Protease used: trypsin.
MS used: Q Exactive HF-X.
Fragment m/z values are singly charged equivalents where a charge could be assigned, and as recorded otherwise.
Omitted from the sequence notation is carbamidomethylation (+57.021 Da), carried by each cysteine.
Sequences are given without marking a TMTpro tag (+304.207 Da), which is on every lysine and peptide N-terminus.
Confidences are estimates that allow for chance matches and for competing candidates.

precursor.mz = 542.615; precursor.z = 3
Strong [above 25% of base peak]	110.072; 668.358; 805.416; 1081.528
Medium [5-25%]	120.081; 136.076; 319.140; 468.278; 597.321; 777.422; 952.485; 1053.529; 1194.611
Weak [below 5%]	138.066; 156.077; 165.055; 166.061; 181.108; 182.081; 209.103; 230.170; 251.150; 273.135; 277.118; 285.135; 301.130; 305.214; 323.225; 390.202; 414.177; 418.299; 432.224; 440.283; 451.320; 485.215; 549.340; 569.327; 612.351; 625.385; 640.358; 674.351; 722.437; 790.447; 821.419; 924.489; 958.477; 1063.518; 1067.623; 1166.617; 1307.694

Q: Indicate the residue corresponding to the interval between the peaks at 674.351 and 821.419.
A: The gap amounts to 147.068; the matching residue is phenylalanine (F) at residue mass 147.068.

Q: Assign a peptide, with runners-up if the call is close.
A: YEAHFELLHY
Certainty: near certain, 99%

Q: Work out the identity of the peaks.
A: 110.072 = imm H, 120.081 = imm F, 136.076 = imm Y, 181.108 = AH-CO internal, 182.081 = y1, 209.103 = AH internal, 251.150 = LH internal, 277.118 = FE internal, 285.135 = HF internal, 301.130 = y2-H2O, 305.214 = whole tag, 319.140 = y2, 390.202 = FEL internal, 414.177 = HFE internal, 432.224 = y3, 440.283 = a1, 468.278 = b1, 485.215 = EAHF internal, 569.327 = a2, 597.321 = b2, 640.358 = a3, 668.358 = b3, 674.351 = y5, 777.422 = a4, 805.416 = b4, 821.419 = y6, 924.489 = a5, 952.485 = b5, 958.477 = y7, 1053.529 = a6, 1063.518 = b6-H2O, 1081.528 = b6, 1166.617 = a7, 1194.611 = b7, 1307.694 = b8

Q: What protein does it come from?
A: Myosin heavy chain, cardiac muscle isoform isoform X3 (LOC103050634, A0A9F2QWV4), residues 663 to 672.

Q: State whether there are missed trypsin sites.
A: No.

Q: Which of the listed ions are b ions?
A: b1, b2, b3, b4, b5, b6, b7 and b8.

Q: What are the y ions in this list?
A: y1, y2, y3, y5, y6 and y7.